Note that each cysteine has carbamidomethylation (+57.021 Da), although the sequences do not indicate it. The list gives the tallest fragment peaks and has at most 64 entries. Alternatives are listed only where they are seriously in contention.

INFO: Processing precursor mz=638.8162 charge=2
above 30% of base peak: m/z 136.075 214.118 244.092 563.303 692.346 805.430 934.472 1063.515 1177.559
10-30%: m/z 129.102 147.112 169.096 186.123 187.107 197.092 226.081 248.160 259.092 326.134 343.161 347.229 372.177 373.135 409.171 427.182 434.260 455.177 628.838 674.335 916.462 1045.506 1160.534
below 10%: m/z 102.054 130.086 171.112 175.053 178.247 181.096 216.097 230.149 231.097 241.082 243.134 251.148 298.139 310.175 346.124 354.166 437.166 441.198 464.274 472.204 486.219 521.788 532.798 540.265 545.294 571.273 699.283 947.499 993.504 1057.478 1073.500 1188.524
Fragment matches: 102.054 [imm(E)], 129.102 [y1-H2O], 130.086 [y1-NH3], 147.112 [y1], 169.096 [internal SV-H2O], 186.123 [a2], 187.107 [internal SV], 197.092 [b2-NH3], 214.118 [b2], 216.097 [internal NE-CO], 226.081 [internal NE-H2O], 230.149 [y2-H2O], 231.097 [internal EE-CO], 241.082 [internal EE-H2O], 243.134 [internal EL], 244.092 [internal NE], 248.160 [y2], 259.092 [internal EE], 326.134 [b3-NH3], 343.161 [b3], 346.124 [internal EES], 347.229 [y3], 354.166 [internal EEL-H2O], 372.177 [internal EEL], 373.135 [internal NEE], 434.260 [y4], 455.177 [b4-NH3], 472.204 [b4], 486.219 [internal NEEL], 545.294 [y5-H2O], 563.303 [y5], 674.335 [y6-H2O], 692.346 [y6], 805.430 [y7], 916.462 [y8-H2O], 934.472 [y8], 1045.506 [y9-H2O], 1063.515 [y9], 1160.534 [y10-NH3], 1177.559 [y10]
Interpretation: VNEELEESVTK
Match probability: 99%
Formula: C53H89N13O23 | Calculated mass: 1275.6194 Da | Precursor mass error: -1.2 ppm | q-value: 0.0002 | Peptide ends: one end was not made by the enzyme | Order not fixed by the main ion series: none

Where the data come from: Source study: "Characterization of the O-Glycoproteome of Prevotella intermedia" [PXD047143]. organism=Prevotella intermedia ATCC 25611 = DSM 20706. Digestion enzyme: trypsin. Note that the instrument was Orbitrap Fusion Lumos.